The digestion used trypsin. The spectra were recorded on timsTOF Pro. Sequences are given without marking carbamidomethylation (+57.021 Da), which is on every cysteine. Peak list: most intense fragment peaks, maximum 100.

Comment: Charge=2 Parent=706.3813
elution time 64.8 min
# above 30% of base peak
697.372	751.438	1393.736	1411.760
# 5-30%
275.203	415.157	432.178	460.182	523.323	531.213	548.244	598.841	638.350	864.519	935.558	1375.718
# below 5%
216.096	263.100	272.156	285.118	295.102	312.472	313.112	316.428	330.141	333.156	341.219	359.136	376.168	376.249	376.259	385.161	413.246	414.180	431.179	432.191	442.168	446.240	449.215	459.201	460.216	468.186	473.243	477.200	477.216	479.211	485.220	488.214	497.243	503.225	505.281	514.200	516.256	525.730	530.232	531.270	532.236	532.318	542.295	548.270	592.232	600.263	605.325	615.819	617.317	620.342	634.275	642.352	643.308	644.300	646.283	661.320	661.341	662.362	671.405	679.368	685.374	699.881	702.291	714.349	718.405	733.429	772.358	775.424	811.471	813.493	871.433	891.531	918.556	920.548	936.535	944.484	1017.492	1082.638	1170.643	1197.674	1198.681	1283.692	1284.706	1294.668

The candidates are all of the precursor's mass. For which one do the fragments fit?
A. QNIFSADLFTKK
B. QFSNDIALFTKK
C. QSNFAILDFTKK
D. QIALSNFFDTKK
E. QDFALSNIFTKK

QSNFAILDFTKK, choice C. The counts of b and y ions that match are 7 for A, 8 for B, 16 for C, 5 for D and 5 for E.

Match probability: 0.99
Ions assigned:
1411.760 prec
697.372 prec-H2O^2
751.438 y6
864.519 y7
460.182 b4-NH3
935.558 y8
638.350 y5
531.213 b5-NH3
523.323 y4
598.841 y10^2
275.203 y2
548.244 b5
330.141 b3
477.216 b4
1082.638 y9
313.112 b3-NH3
376.259 y3
530.232 b5-H2O
733.429 y6-H2O
216.096 b2
446.240 internal-NFAI
333.156 internal-NFA
459.201 b4-H2O
642.352 y11^2
643.308 b6-H2O
661.341 b6
620.342 y5-H2O
263.100 internal-DF
871.433 b8-H2O
1283.692 y11
449.215 a4
644.300 b6-NH3